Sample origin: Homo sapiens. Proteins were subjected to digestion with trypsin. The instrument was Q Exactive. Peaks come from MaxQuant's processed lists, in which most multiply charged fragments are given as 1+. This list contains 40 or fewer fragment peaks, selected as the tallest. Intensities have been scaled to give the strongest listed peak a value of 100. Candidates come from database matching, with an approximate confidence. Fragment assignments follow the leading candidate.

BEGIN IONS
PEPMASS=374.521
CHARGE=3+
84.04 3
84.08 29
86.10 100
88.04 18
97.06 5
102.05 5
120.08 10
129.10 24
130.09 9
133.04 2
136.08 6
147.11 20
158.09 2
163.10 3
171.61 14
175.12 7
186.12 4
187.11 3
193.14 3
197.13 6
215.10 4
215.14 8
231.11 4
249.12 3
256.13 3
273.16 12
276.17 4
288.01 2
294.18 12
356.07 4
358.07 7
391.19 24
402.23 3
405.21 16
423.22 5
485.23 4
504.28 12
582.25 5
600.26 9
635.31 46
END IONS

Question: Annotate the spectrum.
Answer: 147.11 -> y1 | 294.18 -> y2 | 423.22 -> y3 | 186.12 -> b2 | 273.16 -> b3 | 485.23 -> b5 | 600.26 -> b6 | 129.10 -> y1-18 | 130.09 -> y1-17 | 276.17 -> y2-18 | 405.21 -> y3-18 | 504.28 -> y4-18 | 256.13 -> b3-17 | 582.25 -> b6-18 | 84.04 -> imm E-18 | 84.08 -> imm K-17 | 88.04 -> imm D | 102.05 -> imm E | 120.08 -> imm F

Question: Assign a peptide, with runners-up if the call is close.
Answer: KGSPDDVEFK
Conf.: very high

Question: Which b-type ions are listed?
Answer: b2, b3, b5 and b6.

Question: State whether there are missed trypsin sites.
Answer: Yes; the enzyme missed 1, after K1.

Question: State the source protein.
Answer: Tyrosine-protein phosphatase non-receptor type substrate 1 (SIRPA, P78324), residues 126 to 135 (other genes whose proteins hold it: 1).